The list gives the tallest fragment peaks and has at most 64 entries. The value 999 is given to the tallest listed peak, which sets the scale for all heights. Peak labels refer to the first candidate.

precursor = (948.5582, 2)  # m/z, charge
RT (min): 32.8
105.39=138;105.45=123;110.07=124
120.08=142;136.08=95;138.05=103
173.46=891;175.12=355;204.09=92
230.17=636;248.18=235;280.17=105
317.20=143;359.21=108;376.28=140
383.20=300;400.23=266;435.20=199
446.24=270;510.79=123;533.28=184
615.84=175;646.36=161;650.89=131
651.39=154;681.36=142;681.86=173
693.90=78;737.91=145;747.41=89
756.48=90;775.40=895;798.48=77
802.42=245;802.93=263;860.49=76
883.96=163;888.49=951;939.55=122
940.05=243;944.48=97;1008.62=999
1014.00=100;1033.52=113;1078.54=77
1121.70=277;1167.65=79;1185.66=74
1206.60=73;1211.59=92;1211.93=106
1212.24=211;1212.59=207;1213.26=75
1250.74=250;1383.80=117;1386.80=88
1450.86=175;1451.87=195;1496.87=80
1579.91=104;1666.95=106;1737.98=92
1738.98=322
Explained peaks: y(1) (175.12); tag ion (230.17); b(1) (317.20); y(3)-NH3 (383.20); y(3) (400.23); b(2) (446.24); b(3) (533.28); b(4) (646.36); a(5) (747.41); b(5) (775.40); y(7) (798.48); a(6) (860.49); b(6) (888.49); p-H2O++ (939.55); p-H2O++ 13C (940.05); y(9) (1008.62); y(10) (1121.70); b(9)-H2O (1167.65); b(9) (1185.66); y(11) (1250.74); b(11) (1383.80); y(13) (1450.86); y(13) 13C (1451.87); b(12) (1496.87); y(14) (1579.91)
Plausible peptides: {"[+229.1629]-SESLEIPISVVLPQR": "99%"}
Modifications: a TMT 6/10/11-plex tag on the N-terminus; Calculated monoisotopic mass: 1895.0931 Da; Share of listed intensity explained: 54%; Cleavages seen: 11 of 14

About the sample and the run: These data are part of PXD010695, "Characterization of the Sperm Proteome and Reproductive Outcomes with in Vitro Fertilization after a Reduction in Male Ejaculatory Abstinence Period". Sample from Homo sapiens. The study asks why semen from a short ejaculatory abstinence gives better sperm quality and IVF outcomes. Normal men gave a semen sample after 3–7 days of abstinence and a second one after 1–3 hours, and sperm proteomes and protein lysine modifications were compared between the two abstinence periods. Conditions of this sample: material: sperm from semen; clinical group: normal. Proteins were proteolysed with trypsin. The measurements used Orbitrap Fusion as the mass spectrometer and HCD for fragmentation.